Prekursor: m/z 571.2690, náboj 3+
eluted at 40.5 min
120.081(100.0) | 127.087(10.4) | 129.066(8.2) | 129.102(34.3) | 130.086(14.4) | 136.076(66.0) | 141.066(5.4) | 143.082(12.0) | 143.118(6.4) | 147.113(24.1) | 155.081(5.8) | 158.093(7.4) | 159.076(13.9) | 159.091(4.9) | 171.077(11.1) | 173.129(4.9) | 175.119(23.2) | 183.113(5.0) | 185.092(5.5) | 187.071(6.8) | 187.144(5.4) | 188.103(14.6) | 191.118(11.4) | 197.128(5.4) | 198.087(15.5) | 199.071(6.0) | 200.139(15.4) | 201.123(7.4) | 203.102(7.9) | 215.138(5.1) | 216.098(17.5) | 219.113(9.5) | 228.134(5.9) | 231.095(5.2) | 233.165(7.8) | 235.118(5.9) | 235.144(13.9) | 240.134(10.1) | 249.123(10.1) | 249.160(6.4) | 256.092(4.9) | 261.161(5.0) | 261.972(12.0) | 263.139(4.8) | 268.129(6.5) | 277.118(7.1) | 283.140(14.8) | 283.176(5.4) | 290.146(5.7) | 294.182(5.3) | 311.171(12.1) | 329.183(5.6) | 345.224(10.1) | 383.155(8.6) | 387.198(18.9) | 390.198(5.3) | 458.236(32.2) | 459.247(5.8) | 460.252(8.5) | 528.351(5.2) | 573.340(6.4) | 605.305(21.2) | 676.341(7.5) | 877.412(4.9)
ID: NTIFESGTDAAFASH[Oxidation]K
How sure: low
Other contenders: none
Neutral mass: 1710.785 Da
Fragment matches: 120.081 = immonium F | 129.102 = y1-H2O | 130.086 = y1-NH3 | 147.113 = y1 | 188.103 = a2 | 198.087 = b2-H2O | 199.071 = b2-NH3 | 216.098 = b2 | 283.140 = y2-NH3 | 311.171 = b3-H2O | 329.183 = b3 | 387.198 = y3 | 458.236 = y4 | 676.341 = y6

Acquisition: The peptides result from digestion with trypsin. Frag. method: HCD.